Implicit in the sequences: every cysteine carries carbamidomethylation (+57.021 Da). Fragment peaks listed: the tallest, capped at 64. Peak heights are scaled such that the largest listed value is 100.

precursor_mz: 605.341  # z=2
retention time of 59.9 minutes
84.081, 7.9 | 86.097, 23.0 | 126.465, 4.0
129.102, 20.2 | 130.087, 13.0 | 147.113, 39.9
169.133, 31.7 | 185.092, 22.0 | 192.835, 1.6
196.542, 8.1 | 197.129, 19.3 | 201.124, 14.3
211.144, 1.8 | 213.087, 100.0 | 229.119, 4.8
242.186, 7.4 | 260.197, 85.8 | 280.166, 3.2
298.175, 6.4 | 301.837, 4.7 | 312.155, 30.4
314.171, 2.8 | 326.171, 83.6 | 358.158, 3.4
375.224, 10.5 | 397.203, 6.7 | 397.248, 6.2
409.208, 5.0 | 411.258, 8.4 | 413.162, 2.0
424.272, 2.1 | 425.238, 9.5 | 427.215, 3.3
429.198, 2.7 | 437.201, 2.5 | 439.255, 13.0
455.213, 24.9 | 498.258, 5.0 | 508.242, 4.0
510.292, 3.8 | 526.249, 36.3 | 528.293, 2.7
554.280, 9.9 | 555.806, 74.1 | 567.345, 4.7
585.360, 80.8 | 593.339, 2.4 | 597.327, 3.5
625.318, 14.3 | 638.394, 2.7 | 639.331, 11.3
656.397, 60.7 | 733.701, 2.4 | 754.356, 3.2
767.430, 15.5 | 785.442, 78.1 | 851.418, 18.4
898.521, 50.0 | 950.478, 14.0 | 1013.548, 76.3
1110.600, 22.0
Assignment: VPDIEAPLDIK (prob. 0.99)
PTMs: none; Elemental formula: C55H92N12O18; Monoisotopic mass: 1208.6653 Da; Bond coverage: 9 of 10; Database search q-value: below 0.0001; Source protein: Aminoglycoside phosphotransferase domain-containing protein (SMACR_00446, A0A8S8ZSL1); Residues: 22-32; Residues whose order the peaks leave open: P7-L8
Explained peaks: 147.11 -> y1; 260.20 -> y2; 375.22 -> y3; 585.36 -> y5; 656.40 -> y6; 785.44 -> y7; 898.52 -> y8; 1013.55 -> y9; 1110.60 -> y10; 555.81 -> y10++; 197.13 -> b2; 312.16 -> b3; 425.24 -> b4; 554.28 -> b5; 625.32 -> b6; 950.48 -> b9; 129.10 -> y1-H2O; 130.09 -> y1-NH3; 242.19 -> y2-H2O; 567.35 -> y5-H2O; 767.43 -> y7-H2O; 169.13 -> a2; 597.33 -> a6; 185.09 -> int PD-CO; 201.12 -> int DI-CO; 211.14 -> int PL; 213.09 -> int PD; 229.12 -> int DI; 314.17 -> int IEA; 326.17 -> int PDI; 358.16 -> int DIE; 429.20 -> int DIEA; 439.26 -> int PLDI; 455.21 -> int PDIE; 526.25 -> int PDIEA; 84.08 -> K-NH3 immonium; 86.10 -> L/I immonium

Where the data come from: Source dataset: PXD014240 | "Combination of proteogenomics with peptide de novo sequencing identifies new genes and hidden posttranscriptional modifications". Sample species: Sordaria macrospora. Sample conditions: strain: R19027 (wild type); genotype: wild type; genome: PRJNA391581; material: mycelium; time: 7 days; medium: BMM liquid medium; method: trypsin digestion, pH 8. Protein digestion was performed with trypsin.